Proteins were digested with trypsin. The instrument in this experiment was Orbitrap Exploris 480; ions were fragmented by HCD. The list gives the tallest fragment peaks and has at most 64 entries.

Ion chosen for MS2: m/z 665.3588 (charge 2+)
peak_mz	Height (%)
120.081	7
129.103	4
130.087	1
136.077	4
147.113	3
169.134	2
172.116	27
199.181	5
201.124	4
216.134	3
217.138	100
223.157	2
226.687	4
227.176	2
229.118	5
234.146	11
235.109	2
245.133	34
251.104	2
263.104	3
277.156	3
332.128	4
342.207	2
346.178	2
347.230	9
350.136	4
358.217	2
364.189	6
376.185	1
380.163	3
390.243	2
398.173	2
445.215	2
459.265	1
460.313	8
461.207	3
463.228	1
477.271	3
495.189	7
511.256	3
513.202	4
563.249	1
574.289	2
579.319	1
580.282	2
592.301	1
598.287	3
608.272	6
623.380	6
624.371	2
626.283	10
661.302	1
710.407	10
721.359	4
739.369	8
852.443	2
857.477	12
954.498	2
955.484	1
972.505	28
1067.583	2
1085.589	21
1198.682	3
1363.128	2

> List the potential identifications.
MLIDFSYLLSK
Match confidence: firm

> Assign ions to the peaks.
120.081 immonium F | 129.103 y1-H2O | 130.087 y1-NH3 | 136.077 immonium Y | 147.113 y1 | 199.181 internal LI-CO | 201.124 internal LS | 216.134 y2-H2O | 217.138 a2 | 227.176 internal LI | 229.118 internal ID | 234.146 y2 | 235.109 internal FS | 245.133 b2 | 251.104 internal SY | 263.104 internal DF | 277.156 internal YL | 332.128 internal DFS-H2O | 346.178 internal SYL-H2O | 347.230 y3 | 350.136 internal DFS | 358.217 b3 | 364.189 internal SYL | 376.185 internal IDF | 380.163 internal FSY-H2O | 390.243 internal YLL | 398.173 internal FSY | 460.313 y4 | 477.271 internal SYLL | 511.256 internal FSYL | 513.202 internal DFSY | 623.380 y5 | 710.407 y6 | 857.477 y7 | 954.498 y8-H2O | 955.484 y8-NH3 | 972.505 y8 | 1067.583 y9-H2O | 1085.589 y9 | 1198.682 y10